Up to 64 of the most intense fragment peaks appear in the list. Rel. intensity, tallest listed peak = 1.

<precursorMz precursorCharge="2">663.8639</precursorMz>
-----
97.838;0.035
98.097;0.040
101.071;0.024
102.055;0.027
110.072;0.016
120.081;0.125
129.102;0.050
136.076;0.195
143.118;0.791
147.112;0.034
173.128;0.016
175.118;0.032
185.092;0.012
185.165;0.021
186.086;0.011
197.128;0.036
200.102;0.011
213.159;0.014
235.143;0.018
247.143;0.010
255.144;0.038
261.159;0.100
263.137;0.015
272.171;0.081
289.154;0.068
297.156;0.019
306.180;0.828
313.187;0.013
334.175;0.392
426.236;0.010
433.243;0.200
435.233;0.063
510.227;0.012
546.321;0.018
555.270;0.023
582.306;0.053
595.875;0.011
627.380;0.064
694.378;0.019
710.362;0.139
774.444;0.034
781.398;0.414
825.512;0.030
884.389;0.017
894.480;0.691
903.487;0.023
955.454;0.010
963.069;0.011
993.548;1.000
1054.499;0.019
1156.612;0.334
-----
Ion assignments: y8+ (993.548), a2+ (306.180), a1+ (143.118), y7+ (894.480), y6+ (781.398), b2+ (334.175), y9+ (1156.612), b3+ (433.243), immonium Y (136.076), y5+ (710.362), immonium F (120.081), y2+ (272.171), y3+ (435.233), y4+ (582.306), y2-NH3+ (255.144), y1+ (175.118), immonium Q (101.071), internal VI-CO (185.165), b4+ (546.321), internal YV-CO (235.143), internal YV (263.137), internal VI (213.159), internal IAQ (313.187), internal AQ (200.102)
Candidates, best first:
  [Carbamidomethyl]-LYVIAQFYPR	0.80

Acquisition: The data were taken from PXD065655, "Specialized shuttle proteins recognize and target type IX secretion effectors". Sample source (organism): Flavobacterium johnsoniae. Sample details: strain: CJ1827 (streptomycin-resistant derivative of ATCC 17061); material: cell lysate; medium: Casitone Yeast Extract (CYE); extract: anti-GFP co-immunoprecipitation after DSSO cross-linking. Peptides were generated by digestion with trypsin. Spectra were acquired on Q Exactive Plus. Where isotope peaks gave a fragment's charge, it was converted to its singly charged m/z.